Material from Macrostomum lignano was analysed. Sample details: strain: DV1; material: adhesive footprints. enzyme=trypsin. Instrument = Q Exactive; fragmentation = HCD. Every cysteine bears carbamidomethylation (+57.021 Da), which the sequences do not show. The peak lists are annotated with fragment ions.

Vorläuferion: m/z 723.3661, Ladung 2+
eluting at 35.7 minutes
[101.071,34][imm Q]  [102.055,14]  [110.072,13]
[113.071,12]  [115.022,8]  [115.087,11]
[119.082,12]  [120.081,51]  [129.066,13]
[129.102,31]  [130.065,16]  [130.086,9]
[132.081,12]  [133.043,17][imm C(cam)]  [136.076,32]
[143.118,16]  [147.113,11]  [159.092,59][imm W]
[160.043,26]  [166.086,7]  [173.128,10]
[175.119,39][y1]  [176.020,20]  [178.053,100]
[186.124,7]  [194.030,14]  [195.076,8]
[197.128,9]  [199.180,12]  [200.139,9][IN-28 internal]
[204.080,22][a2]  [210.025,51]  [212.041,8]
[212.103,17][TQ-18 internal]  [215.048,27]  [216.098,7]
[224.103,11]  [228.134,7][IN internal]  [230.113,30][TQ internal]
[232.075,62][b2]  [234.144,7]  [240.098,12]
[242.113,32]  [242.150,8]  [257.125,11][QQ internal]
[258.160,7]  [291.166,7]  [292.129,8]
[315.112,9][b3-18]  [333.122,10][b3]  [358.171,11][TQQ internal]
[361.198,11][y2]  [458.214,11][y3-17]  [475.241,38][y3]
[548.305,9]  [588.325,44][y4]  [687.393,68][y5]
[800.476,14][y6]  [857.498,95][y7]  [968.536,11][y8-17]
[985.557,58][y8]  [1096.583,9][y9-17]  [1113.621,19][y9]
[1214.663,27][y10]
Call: ACTQQGIVINWR (prob. 99%)
Monoisotopic mass: 1444.7245 Da
Share of listed intensity explained: 52%
Residues the ladder does not order: A1-C2